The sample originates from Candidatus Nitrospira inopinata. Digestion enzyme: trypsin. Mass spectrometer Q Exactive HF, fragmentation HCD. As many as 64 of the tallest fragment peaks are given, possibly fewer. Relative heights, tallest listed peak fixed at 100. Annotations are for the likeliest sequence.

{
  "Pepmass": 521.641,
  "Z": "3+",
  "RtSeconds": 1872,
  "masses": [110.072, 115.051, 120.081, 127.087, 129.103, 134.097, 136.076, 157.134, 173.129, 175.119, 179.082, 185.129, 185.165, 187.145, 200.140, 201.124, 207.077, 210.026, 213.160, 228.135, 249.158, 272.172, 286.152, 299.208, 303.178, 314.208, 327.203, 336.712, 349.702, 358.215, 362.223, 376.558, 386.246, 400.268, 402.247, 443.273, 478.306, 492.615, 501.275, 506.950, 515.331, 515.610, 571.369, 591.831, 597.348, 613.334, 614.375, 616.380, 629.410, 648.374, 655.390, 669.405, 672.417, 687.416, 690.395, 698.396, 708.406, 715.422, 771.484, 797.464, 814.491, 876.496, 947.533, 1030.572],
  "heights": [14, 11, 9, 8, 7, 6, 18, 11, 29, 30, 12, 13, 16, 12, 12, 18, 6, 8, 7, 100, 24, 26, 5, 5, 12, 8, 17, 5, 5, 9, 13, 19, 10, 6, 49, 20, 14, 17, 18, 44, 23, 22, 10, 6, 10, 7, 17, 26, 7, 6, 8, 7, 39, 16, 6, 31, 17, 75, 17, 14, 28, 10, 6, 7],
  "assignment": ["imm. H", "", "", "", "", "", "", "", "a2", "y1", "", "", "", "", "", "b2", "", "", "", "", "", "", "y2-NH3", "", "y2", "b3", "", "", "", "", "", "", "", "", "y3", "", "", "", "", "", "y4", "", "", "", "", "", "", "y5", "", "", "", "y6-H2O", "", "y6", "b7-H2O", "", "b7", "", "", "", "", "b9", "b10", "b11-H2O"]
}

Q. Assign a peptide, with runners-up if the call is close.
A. SLLLHGSPAATIVQR (99%)

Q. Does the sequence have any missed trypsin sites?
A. Missed sites: 0.